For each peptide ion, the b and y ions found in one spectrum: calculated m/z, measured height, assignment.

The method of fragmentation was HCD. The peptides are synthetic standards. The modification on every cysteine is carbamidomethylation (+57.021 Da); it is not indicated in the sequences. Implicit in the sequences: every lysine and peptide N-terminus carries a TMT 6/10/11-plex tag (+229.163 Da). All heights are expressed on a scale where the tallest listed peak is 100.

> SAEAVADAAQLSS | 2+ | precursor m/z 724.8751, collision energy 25
```
193.082 / 14 (y2);
306.166 / 19 (y3);
434.225 / 19 (y4);
505.262 / 5 (y5);
517.282 / 14 (b3);
588.319 / 29 (b4);
687.387 / 90 (b5);
758.425 / 62 (b6);
873.452 / 71 (b7);
944.489 / 67 (b8);
1015.526 / 100 (b9);
1143.584 / 81 (b10)
```

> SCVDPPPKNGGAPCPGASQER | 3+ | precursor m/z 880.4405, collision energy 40
```
175.119 / 13 (y1);
304.162 / 2 (y2);
317.202 / 8 (b1);
432.220 / 1 (y3);
477.233 / 19 (b2);
519.252 / 2 (y4);
576.301 / 9 (b3);
590.289 / 2 (y5);
647.311 / 2 (y6);
670.376 / 1 (b8++);
691.328 / 100 (b4);
744.363 / 12 (y7);
755.908 / 1 (b10++);
784.419 / 4 (b11++);
788.381 / 3 (b5);
819.937 / 3 (b12++);
829.418 / 2 (y14++);
877.944 / 15 (y15++);
904.394 / 2 (y8);
926.470 / 31 (y16++);
974.997 / 29 (y17++);
1001.447 / 20 (y9);
1072.484 / 4 (y10);
1129.505 / 4 (y11);
1186.527 / 9 (y12);
1300.570 / 9 (y13);
1754.880 / 4 (y15)
```

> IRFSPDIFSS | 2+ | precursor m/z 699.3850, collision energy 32
```
106.050 / 2 (y1);
193.082 / 13 (y2);
340.150 / 4 (y3);
343.254 / 2 (b1);
473.271 / 100 (b6++);
499.355 / 2 (b2);
529.813 / 34 (b7++);
603.348 / 51 (b8++);
646.864 / 36 (b9++);
665.314 / 2 (y6);
733.456 / 3 (b4);
945.536 / 17 (b6);
1055.516 / 1 (y9);
1058.620 / 15 (b7);
1205.688 / 7 (b8)
```

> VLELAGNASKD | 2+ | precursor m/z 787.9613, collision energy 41
```
329.239 / 71 (b1);
442.323 / 42 (b2);
491.303 / 16 (y2);
571.365 / 100 (b3);
578.335 / 24 (y3);
649.372 / 19 (y4);
684.449 / 40 (b4);
721.443 / 4 (b10++);
755.486 / 24 (b5);
763.415 / 10 (y5);
812.508 / 13 (b6);
820.436 / 33 (y6);
891.473 / 29 (y7);
926.551 / 17 (b7);
997.588 / 9 (b8);
1004.557 / 16 (y8);
1084.620 / 5 (b9);
1133.600 / 11 (y9);
1246.684 / 15 (y10)
```

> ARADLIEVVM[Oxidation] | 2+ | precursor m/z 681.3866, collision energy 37
```
166.053 / 22 (y1);
265.122 / 12 (y2);
378.732 / 7 (b5++);
435.274 / 9 (b6++);
499.795 / 100 (b7++);
549.329 / 39 (b8++);
598.864 / 9 (b9++);
643.372 / 7 (b4);
756.457 / 4 (b5);
869.541 / 3 (b6);
998.583 / 26 (b7);
1097.652 / 8 (b8);
1196.720 / 2 (b9)
```

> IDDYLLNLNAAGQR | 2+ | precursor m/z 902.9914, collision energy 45
```
175.119 / 36 (y1);
303.178 / 4 (y2);
343.254 / 17 (b1);
360.199 / 8 (y3);
431.236 / 8 (y4);
458.281 / 34 (b2);
502.273 / 17 (y5);
573.308 / 100 (b3);
616.316 / 5 (y6);
729.400 / 6 (y7);
736.371 / 44 (b4);
843.443 / 5 (y8);
849.456 / 35 (b5);
956.527 / 4 (y9);
962.540 / 9 (b6);
1069.611 / 3 (y10);
1076.583 / 9 (b7);
1232.675 / 7 (y11);
1347.702 / 2 (y12);
1462.729 / 1 (y13)
```

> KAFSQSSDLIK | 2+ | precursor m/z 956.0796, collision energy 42
```
376.276 / 100 (y1);
489.360 / 29 (y2);
510.816 / 5 (b5++);
554.332 / 4 (b6++);
587.428 / 77 (b1);
602.444 / 47 (y3);
655.361 / 55 (b8++);
658.465 / 32 (b2);
717.471 / 7 (y4);
804.503 / 7 (y5);
805.534 / 23 (b3);
891.535 / 13 (y6);
892.566 / 13 (b4);
1019.593 / 5 (y7);
1020.624 / 14 (b5);
1106.625 / 8 (y8);
1107.656 / 6 (b6);
1194.688 / 4 (b7);
1253.694 / 2 (y9);
1309.715 / 47 (b8);
1324.731 / 6 (y10);
1422.799 / 7 (b9);
1535.883 / 4 (b10)
```

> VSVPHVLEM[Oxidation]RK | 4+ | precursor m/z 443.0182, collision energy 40
```
266.692 / 4 (y2++);
329.239 / 25 (b1);
340.210 / 3 (y3++);
375.229 / 20 (b5++);
376.276 / 14 (y1);
416.271 / 85 (b2);
424.763 / 4 (b6++);
461.273 / 3 (y5++);
481.305 / 1 (b7++);
510.807 / 4 (y6++);
515.339 / 100 (b3);
579.337 / 2 (y7++);
612.392 / 6 (b4);
749.451 / 3 (b5)
```

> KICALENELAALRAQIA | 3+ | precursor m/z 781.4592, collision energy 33
```
203.139 / 7 (y2);
294.218 / 7 (b1++);
350.760 / 11 (b2++);
430.775 / 16 (b3++);
466.294 / 21 (b4++);
522.836 / 51 (b5++);
558.336 / 7 (y5);
587.357 / 52 (b6++);
644.378 / 37 (b7++);
671.420 / 14 (y6);
708.900 / 100 (b8++);
742.457 / 35 (y7);
765.442 / 56 (b9++);
800.960 / 27 (b10++);
813.494 / 55 (y8);
836.479 / 20 (b11++);
926.578 / 34 (y9);
931.580 / 9 (b4);
1055.621 / 15 (y10);
1169.664 / 23 (y11);
1298.706 / 14 (y12)
```

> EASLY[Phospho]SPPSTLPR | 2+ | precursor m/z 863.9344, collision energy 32
```
175.119 / 21 (y1);
272.172 / 100 (y2);
359.213 / 85 (b1);
385.256 / 23 (y3);
430.250 / 66 (b2);
486.303 / 18 (y4);
517.282 / 44 (b3);
573.336 / 4 (y5);
630.366 / 28 (b4);
670.388 / 9 (y6);
767.441 / 58 (y7);
854.473 / 23 (y8);
873.396 / 27 (b5);
960.428 / 47 (b6);
1097.503 / 14 (y9);
1210.587 / 13 (y10);
1297.619 / 18 (y11);
1368.656 / 22 (y12);
1455.697 / 5 (b11);
1552.750 / 10 (b12)
```

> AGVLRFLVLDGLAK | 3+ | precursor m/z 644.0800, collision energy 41
```
120.081 / 27 (immonium F);
301.207 / 12 (b1);
358.229 / 7 (b2);
363.745 / 25 (b5++);
376.276 / 45 (y1);
437.279 / 8 (b6++);
447.313 / 52 (y2);
457.297 / 34 (b3);
493.821 / 16 (b7++);
543.355 / 18 (b8++);
560.397 / 10 (y3);
570.381 / 14 (b4);
599.897 / 10 (b9++);
617.418 / 100 (y4);
657.411 / 92 (b10++);
685.922 / 18 (b11++);
726.482 / 2 (b5);
732.445 / 31 (y5);
737.471 / 1 (y11++);
742.464 / 10 (b12++);
777.982 / 7 (b13++);
787.006 / 6 (y12++);
815.516 / 6 (y13++);
845.529 / 23 (y6);
873.551 / 2 (b6);
944.598 / 8 (y7);
986.635 / 2 (b7);
1057.682 / 6 (y8);
1085.703 / 5 (b8);
1198.787 / 1 (b9);
1204.750 / 3 (y9);
1313.814 / 8 (b10);
1370.836 / 2 (b11)
```

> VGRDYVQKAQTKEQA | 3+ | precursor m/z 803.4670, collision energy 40
```
218.114 / 3 (y2);
329.198 / 37 (b4++);
329.239 / 72 (b1);
386.260 / 20 (b2);
524.293 / 8 (b7++);
542.361 / 34 (b3);
657.388 / 100 (b4);
681.411 / 14 (y8++);
702.922 / 43 (b8++);
704.414 / 41 (y4);
738.440 / 36 (b9++);
745.441 / 17 (y9++);
794.975 / 14 (y10++);
802.470 / 38 (b10++);
805.462 / 54 (y5);
820.451 / 15 (b5);
852.994 / 16 (b11++);
876.506 / 34 (y11++);
919.520 / 20 (b6);
933.520 / 37 (y6);
934.020 / 9 (y12++);
1004.557 / 65 (y7);
1040.581 / 13 (y14++);
1047.578 / 33 (b7);
1361.815 / 7 (y8);
1404.836 / 6 (b8)
```

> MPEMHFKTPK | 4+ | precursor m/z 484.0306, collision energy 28
```
237.168 / 4 (y2++);
361.211 / 10 (b1);
376.276 / 9 (y1);
405.925 / 33 (y6+++);
428.206 / 35 (b5++);
449.605 / 53 (y7+++);
453.915 / 27 (b7+++);
458.263 / 1 (b2);
466.321 / 55 (y4++);
473.328 / 42 (y2);
487.598 / 36 (b8+++);
501.741 / 10 (b6++);
524.971 / 6 (y9+++);
539.855 / 100 (y5++);
574.376 / 9 (y3);
587.306 / 49 (b3);
608.384 / 24 (y6++);
673.905 / 2 (y7++);
718.347 / 28 (b4)
```

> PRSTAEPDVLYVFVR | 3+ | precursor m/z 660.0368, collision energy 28
```
175.119 / 18 (y1);
242.166 / 3 (b2++);
274.187 / 2 (y2);
285.682 / 3 (b3++);
336.206 / 2 (b4++);
342.197 / 2 (y5++);
371.724 / 6 (b5++);
398.739 / 2 (y6++);
421.256 / 12 (y3);
436.245 / 100 (b6++);
484.772 / 9 (b7++);
520.324 / 17 (y4);
542.285 / 100 (b8++);
554.313 / 27 (y9++);
591.819 / 48 (b9++);
648.361 / 47 (b10++);
683.388 / 33 (y5);
729.893 / 16 (b11++);
742.441 / 2 (b5);
779.427 / 10 (b12++);
796.472 / 17 (y6);
852.962 / 5 (b13++);
871.484 / 13 (b6);
895.540 / 13 (y7);
902.496 / 3 (b14++);
1010.567 / 3 (y8);
1083.563 / 3 (b8);
1107.620 / 12 (y9);
1182.632 / 2 (b9)
```